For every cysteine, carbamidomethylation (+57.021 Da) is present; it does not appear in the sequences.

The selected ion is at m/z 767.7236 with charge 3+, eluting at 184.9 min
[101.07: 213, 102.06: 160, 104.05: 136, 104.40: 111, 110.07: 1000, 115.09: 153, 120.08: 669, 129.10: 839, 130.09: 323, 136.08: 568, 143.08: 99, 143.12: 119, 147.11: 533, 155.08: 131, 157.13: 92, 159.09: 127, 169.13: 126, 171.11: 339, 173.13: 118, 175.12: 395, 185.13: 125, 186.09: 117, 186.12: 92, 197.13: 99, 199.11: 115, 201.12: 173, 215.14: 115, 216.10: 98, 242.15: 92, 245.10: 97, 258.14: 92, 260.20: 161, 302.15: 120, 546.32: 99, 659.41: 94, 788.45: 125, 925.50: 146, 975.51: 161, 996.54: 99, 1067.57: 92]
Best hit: TPM[Oxidation]GGM[Oxidation]LGSLSGLAAHELGSAAIK 90%
Mods: oxidation on M3 and oxidation on M6
Calculated monoisotopic mass: 2300.1505 Da
Mass error: -0.6 ppm
Share of listed intensity explained: 53%
Cleavages seen: 9 of 23
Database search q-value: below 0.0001
Protein: Acetyl-CoA C-acyltransferase (L490_4778, A0ABR4RIR6)
Location: 13-36
Protein's organism: Bordetella bronchiseptica
Observed mass: 2300.149 Da
Labelled peaks: 102.06 is imm E, 104.05 is imm M, 110.07 is imm H, 129.10 is y1-H2O, 130.09 is y1-NH3, 147.11 is y1, 171.11 is a2, 199.11 is b2, 216.10 is int(GSA), 242.15 is int(GLA), 258.14 is int(LGS), 260.20 is y2, 546.32 is y6, 659.41 is y7, 788.45 is y8, 925.50 is y9, 996.54 is y10, 1067.57 is y11

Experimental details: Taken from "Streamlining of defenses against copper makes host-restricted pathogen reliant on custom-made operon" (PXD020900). Organism of origin: Bordetella bronchiseptica. Sample conditions: material: cells; medium: Stainer-Scholte medium. The protease here was trypsin. Tandem mass spectra were obtained on Q Exactive.